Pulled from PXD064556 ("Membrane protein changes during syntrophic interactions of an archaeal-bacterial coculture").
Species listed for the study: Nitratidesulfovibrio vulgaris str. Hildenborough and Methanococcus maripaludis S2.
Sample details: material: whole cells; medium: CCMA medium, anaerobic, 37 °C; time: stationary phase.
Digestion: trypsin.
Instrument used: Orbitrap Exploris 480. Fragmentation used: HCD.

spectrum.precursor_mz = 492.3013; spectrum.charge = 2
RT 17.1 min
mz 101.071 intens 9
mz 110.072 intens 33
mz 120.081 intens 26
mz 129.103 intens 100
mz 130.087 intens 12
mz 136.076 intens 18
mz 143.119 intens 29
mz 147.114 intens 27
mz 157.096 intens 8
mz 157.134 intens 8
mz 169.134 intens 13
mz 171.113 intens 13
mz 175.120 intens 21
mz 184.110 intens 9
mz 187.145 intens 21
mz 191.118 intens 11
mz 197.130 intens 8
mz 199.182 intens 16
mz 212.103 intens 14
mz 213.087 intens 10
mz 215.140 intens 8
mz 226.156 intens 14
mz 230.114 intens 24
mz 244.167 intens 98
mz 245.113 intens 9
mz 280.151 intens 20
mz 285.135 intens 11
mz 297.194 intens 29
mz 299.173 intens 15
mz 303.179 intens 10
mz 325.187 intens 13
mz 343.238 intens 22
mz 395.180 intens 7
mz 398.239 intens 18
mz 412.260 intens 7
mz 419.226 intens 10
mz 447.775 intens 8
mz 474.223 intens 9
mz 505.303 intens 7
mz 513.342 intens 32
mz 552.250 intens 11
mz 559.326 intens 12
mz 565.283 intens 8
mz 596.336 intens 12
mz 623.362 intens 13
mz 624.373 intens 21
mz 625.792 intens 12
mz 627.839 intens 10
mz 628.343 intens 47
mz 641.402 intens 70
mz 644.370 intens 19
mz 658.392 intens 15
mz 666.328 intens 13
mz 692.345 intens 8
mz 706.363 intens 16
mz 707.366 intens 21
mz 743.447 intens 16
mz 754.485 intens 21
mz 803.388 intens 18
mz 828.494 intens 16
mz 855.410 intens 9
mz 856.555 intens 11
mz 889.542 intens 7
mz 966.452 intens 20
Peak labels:
101.071  a2
129.103  y1-H2O
130.087  y1-NH3
147.114  y1
212.103  b3-H2O
226.156  y2-H2O
230.114  b3
244.167  y2
299.173  QAV internal
325.187  b4-H2O
343.238  y3
398.239  QAVV internal
412.260  IQAV internal
447.775  y9-H2O²⁺
513.342  y5
624.373  y6-NH3
641.402  y6
754.485  y7
Best candidate: AGTIQAVVPK
Confidence: almost certain
Chemical formula: C44H78N12O13; Error: +7.0 ppm; From protein: Aspartate--tRNA(Asp/Asn) ligase (aspS, Q6LWU0); Protein's organism: Methanococcus maripaludis; Order not shown by the fragments: A1-T3, A6-V7
Further peaks fit a co-eluting peptide: IIFHYHTGTMTR/3 at m/z 492.92, with y1 175.120, y5 565.283, y6 666.328, y7 803.388, y8 966.452